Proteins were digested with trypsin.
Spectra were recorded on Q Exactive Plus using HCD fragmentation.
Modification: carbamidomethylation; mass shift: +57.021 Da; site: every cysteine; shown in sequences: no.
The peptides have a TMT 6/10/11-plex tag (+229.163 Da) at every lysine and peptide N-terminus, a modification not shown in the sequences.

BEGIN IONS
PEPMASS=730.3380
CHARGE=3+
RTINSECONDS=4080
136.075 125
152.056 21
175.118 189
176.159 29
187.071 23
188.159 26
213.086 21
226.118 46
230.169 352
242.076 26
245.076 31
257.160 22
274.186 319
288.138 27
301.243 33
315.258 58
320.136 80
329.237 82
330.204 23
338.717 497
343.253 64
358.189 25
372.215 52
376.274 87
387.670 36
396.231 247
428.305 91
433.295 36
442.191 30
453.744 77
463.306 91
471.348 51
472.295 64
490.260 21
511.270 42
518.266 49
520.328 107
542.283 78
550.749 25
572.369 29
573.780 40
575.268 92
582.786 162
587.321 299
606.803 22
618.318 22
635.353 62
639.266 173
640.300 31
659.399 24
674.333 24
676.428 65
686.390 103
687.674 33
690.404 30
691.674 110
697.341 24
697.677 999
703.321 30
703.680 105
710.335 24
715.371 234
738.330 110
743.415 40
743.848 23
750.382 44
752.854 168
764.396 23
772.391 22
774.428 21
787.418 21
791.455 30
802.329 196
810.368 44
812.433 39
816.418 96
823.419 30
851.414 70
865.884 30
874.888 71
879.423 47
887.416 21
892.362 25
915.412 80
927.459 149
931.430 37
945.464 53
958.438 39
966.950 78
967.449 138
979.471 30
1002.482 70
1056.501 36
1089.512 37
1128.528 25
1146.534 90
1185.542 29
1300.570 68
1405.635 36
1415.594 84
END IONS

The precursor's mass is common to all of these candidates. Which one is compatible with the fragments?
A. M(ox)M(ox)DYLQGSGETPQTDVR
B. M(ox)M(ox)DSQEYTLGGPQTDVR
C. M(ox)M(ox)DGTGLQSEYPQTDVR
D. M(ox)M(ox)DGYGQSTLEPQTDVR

(A)

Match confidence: almost certain, 99%
Peak labels: 175.118 y1, 274.186 y2, 490.260 y4, 618.318 y5, 715.371 y6, 358.189 y6++, 816.418 y7, 945.464 y8, 1002.482 y9, 1089.512 y10, 1146.534 y11, 639.266 b3, 802.329 b4, 915.412 b5, 257.160 y2-NH3, 1128.528 y11-H2O, 575.268 b3-CH4SO, 738.330 b4-CH4SO, 851.414 b5-CH4SO, 979.471 b6-CH4SO, 887.416 a5, 442.191 internal PQTD, 136.075 imm. Y, 230.169 whole tag